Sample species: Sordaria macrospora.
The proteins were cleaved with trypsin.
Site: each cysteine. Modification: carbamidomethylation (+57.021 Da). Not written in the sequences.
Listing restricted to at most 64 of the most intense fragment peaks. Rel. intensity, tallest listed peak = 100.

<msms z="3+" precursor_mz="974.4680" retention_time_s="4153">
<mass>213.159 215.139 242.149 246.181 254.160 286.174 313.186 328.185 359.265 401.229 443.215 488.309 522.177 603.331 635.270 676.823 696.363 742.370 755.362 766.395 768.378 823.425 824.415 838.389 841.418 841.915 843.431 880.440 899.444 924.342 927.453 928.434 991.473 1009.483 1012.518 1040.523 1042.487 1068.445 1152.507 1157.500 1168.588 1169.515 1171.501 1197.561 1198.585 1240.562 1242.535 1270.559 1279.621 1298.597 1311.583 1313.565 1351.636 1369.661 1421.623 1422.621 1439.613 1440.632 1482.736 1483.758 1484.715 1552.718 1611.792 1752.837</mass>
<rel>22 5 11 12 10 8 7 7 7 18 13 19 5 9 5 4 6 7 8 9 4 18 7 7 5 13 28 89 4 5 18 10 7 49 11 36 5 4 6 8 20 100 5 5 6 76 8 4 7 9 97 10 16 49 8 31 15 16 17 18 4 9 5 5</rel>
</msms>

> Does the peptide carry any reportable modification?
None.

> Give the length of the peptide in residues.
The peptide has 26 residues.

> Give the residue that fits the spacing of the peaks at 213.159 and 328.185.
It works out to 115.026, which fits aspartate (D) (residue mass 115.027).

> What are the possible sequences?
VIDDPRFPPCTALQAACEGGYDEIVK
Estimated probability: 99%
Could also be: none

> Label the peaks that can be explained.
213.159 b2 | 242.149 internal LQ | 246.181 y2 | 254.160 internal PR | 286.174 internal TAL | 313.186 internal ALQ | 328.185 b3 | 359.265 y3 | 401.229 internal PRF | 443.215 b4 | 488.309 y4 | 603.331 y5 | 676.823 b12-NH3++ | 696.363 b6 | 755.362 internal PRFPPC | 766.395 y6 | 823.425 y7 | 841.418 b15++ | 843.431 b7 | 880.440 y8 | 991.473 y9-H2O | 1009.483 y9 | 1169.515 y10 | 1197.561 b10 | 1240.562 y11 | 1298.597 b11 | 1311.583 y12 | 1351.636 b12-H2O | 1369.661 b12 | 1421.623 y13-H2O | 1422.621 y13-NH3 | 1482.736 b13 | 1552.718 y14

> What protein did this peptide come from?
Nephrocystin 3-like N-terminal domain-containing protein (SMACR_04673, A0A8S8ZQF2), residues 1277 to 1302.